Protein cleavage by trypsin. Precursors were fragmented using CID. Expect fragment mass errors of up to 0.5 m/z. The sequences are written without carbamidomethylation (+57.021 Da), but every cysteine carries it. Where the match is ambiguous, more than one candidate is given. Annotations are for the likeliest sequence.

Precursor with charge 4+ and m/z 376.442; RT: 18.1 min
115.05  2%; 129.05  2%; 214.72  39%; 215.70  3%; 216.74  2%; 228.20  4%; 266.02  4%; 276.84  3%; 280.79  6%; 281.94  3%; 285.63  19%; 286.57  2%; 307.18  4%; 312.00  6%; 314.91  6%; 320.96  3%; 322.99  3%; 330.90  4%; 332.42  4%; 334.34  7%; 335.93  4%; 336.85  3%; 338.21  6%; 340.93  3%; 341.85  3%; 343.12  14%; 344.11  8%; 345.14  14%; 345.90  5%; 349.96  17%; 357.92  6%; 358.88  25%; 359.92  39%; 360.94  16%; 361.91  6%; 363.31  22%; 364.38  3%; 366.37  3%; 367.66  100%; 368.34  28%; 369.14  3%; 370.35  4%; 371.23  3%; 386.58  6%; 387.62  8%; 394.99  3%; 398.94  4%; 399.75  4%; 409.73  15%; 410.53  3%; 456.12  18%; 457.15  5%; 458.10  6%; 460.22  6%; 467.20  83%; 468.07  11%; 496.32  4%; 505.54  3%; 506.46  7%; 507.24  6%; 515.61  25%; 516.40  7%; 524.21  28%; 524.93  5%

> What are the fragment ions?
345.14 (y5^2); 409.73 (y6^2 +E); 467.20 (y7^2 +D); 524.21 (y8^2 +N); 349.96 (y8^3); 387.62 (y9^3 +I); 228.20 (b2 +KV); 456.12 (b4 +DI); 285.63 (b5^2 +N); 343.12 (b3 or b6^2); 457.15 (b4 isotope)

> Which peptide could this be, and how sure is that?
KVDINDEEQKER - very strong, 99%